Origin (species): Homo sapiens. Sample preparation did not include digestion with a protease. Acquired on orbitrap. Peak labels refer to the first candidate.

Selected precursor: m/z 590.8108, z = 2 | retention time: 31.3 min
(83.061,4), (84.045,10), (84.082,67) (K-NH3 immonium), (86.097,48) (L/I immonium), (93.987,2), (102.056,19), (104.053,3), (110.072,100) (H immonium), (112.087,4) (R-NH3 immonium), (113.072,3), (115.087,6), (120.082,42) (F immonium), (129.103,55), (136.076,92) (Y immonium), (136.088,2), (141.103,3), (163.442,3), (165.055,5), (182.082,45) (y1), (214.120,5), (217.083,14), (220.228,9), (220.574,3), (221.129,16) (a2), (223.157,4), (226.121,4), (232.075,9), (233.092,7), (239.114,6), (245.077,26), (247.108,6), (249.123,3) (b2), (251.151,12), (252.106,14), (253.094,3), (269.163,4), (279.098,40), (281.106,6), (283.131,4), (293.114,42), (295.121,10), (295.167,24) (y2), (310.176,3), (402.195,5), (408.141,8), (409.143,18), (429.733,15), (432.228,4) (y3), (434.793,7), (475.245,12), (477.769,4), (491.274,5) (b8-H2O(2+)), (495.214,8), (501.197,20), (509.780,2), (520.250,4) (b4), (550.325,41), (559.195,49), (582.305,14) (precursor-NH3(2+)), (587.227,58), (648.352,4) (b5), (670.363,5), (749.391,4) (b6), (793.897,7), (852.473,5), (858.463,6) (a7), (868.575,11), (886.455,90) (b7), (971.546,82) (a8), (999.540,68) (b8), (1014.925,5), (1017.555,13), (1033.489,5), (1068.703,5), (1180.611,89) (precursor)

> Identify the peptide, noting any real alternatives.
FTDRKTHLY
Est. probability: 99%

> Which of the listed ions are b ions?
b2, b4, b5, b6, b7 and b8.